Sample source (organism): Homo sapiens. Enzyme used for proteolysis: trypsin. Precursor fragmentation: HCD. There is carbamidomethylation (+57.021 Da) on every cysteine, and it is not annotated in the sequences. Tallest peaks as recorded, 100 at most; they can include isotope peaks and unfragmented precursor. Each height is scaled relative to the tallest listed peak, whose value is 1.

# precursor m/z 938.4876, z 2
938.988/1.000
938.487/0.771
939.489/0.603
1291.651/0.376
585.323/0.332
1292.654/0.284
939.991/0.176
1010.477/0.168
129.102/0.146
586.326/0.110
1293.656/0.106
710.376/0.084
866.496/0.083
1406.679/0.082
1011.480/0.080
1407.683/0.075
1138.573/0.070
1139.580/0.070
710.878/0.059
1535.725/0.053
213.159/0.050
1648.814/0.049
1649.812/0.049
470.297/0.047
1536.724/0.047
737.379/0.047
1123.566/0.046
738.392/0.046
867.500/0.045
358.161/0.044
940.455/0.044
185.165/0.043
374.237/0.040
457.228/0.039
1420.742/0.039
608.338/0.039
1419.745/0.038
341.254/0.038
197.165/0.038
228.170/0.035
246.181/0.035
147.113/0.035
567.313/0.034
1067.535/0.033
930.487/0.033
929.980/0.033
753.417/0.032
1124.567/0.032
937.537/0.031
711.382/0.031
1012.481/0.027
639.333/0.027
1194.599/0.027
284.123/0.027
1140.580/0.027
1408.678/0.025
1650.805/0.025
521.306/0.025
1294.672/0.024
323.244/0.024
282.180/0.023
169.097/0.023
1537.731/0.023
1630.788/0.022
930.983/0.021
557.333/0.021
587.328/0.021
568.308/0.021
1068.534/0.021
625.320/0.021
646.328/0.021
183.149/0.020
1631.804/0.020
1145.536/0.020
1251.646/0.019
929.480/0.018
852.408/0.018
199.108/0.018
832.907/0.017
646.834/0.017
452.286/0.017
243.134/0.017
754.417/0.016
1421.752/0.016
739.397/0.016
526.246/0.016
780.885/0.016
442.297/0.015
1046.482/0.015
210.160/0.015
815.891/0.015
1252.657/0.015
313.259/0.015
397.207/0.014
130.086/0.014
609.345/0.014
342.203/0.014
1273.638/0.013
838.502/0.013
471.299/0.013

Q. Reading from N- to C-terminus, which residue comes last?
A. Lysine, K.

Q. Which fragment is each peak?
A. 147.11 -> y1 | 246.18 -> y2 | 374.24 -> y4 | 521.31 -> y5 | 608.34 -> y6 | 737.38 -> y7 | 852.41 -> y8 | 1010.48 -> y10 | 1123.57 -> y11 | 1194.60 -> y12 | 1291.65 -> y13 | 646.33 -> y13++ | 1406.68 -> y14 | 1535.73 -> y15 | 1648.81 -> y16 | 228.17 -> b2 | 341.25 -> b3 | 470.30 -> b4 | 585.32 -> b5 | 753.42 -> b7 | 866.50 -> b8 | 1630.79 -> b16 | 815.89 -> b16++ | 129.10 -> y1-H2O | 130.09 -> y1-NH3 | 1273.64 -> y13-H2O | 210.16 -> b2-H2O | 323.24 -> b3-H2O | 452.29 -> b4-H2O | 567.31 -> b5-H2O | 313.26 -> a3 | 557.33 -> a5 | 838.50 -> a8 | 929.48 -> prec-H2O++ | 929.98 -> prec-NH3++ | 938.49 -> prec++ | 169.10 -> internal PA | 185.17 -> internal VL-CO | 213.16 -> internal VL | 243.13 -> internal LE | 282.18 -> internal PAI | 284.12 -> internal DPA | 342.20 -> internal VLE | 358.16 -> internal LED | 397.21 -> internal DPAI | 457.23 -> internal VLED | 471.30 -> b4 isotope | 586.33 -> b5 isotope | 587.33 -> b5 2nd isotope | 609.35 -> y6 isotope | 646.83 -> y13++ isotope | 754.42 -> b7 isotope | 867.50 -> b8 isotope | 930.49 -> prec-NH3++ isotope | 930.98 -> prec-NH3++ 2nd isotope | 938.99 -> prec++ isotope | 939.49 -> prec++ 2nd isotope | 939.99 -> prec++ 3rd isotope | 1011.48 -> y10 isotope | 1012.48 -> y10 2nd isotope | 1124.57 -> y11 isotope | 1292.65 -> y13 isotope | 1293.66 -> y13 2nd isotope | 1407.68 -> y14 isotope | 1408.68 -> y14 2nd isotope | 1536.72 -> y15 isotope | 1537.73 -> y15 2nd isotope | 1631.80 -> b16 isotope | 1649.81 -> y16 isotope | 1650.81 -> y16 2nd isotope

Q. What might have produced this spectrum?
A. KVLEDPAIASDESFGAVK
P(correct): 99%

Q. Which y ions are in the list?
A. y1, y2, y4, y5, y6, y7, y8, y10, y11, y12, y13, y14, y15 and y16.

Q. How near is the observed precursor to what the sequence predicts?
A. A theoretical m/z of 938.4886 puts the error at -1.0 ppm.

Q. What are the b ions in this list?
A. b2, b3, b4, b5, b7, b8 and b16.

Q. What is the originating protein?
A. NAD kinase (NADK, O95544), residues 141 to 158.